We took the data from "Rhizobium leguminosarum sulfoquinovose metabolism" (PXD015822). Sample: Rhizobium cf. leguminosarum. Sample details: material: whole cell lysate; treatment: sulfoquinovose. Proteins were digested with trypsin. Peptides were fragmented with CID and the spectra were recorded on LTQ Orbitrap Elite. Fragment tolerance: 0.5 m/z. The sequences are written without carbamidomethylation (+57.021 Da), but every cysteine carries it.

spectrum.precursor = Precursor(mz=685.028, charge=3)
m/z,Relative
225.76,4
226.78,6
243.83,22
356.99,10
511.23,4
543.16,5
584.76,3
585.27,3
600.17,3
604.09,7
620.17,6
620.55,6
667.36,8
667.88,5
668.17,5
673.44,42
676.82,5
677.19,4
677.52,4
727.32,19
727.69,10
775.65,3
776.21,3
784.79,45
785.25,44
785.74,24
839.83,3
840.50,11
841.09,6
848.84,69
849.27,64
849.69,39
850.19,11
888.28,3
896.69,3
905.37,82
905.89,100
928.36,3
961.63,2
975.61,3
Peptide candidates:
1) DQLQDTLAFVLHEPSLAR, 99%
Mods: none | Molecular formula: C91H145N25O29 | Monoisotopic mass: 2052.0640 Da | Backbone bonds with an ion: 9 of 17 | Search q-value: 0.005 | Stretches of unproven order: D1-Q2, V10-E13, P14-R18
Fragment annotation:
905.89 → y16^2
848.84 → y15^2
784.79 → y14^2
243.83 → b2
727.32 → y13^2
356.99 → b3
620.55 → y11^2
676.82 → y12^2
667.88 → y12-18^2
543.16 → y5
511.23 → y9^2
584.76 → y10^2
600.17 → b5